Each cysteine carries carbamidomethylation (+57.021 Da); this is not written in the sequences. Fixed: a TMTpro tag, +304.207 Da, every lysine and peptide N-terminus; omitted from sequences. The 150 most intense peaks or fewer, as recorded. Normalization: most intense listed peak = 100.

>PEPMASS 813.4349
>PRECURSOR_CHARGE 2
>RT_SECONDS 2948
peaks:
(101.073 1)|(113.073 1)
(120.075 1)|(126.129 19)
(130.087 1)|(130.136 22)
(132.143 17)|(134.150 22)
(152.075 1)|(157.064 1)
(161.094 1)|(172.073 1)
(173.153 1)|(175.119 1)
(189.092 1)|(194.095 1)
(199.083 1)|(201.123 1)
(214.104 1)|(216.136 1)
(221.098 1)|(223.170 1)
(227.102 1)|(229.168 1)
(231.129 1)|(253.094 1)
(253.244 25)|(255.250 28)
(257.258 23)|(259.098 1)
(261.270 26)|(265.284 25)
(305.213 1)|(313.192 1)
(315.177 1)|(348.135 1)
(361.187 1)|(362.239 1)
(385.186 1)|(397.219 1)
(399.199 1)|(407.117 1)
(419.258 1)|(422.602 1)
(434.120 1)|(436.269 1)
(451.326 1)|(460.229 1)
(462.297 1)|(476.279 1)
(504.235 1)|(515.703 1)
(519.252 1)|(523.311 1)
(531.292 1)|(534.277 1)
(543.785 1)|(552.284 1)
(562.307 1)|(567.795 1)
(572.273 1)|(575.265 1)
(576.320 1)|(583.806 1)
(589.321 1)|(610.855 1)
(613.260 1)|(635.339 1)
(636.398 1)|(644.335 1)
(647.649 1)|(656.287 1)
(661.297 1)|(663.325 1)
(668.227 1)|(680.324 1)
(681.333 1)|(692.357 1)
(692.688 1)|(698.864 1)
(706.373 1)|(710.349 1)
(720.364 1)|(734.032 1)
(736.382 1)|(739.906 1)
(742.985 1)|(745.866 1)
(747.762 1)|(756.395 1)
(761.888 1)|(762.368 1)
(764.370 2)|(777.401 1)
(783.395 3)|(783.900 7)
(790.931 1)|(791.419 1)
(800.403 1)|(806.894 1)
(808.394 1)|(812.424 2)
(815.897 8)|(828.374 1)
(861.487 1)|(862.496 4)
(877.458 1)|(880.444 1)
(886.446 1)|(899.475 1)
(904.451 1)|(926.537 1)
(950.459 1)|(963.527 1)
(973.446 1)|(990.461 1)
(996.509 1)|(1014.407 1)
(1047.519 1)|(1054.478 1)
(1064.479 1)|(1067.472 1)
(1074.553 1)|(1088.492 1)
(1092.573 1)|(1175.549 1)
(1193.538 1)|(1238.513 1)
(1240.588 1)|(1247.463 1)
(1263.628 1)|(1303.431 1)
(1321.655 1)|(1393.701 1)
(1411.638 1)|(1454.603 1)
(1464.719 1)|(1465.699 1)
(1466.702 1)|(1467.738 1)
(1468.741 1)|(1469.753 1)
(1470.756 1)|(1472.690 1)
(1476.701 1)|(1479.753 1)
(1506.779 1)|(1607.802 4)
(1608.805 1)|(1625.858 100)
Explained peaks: 1625.86: prec, 134.15: tag reporter, 130.14: tag reporter, 126.13: tag reporter, 132.14: tag reporter, 862.50: y5, 764.37: b5, 636.40: y3, 663.33: b4, 990.46: b7, 534.28: b3, 1175.55: b9, 451.33: y1, 736.38: a5, 1092.57: y7, 963.53: y6, 362.24: b1, 305.21: tag ion, 419.26: b2
First choice: GGDETPEGQK
How sure: 0.90
Also possible: none
Chemical formula: C56[13C]14H114N14[15N]4O25
Matched intensity: 52%
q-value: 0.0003

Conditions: Sampled organism(s): Cricetulus griseus. Enzyme used for proteolysis: trypsin. Run on timsTOF Pro.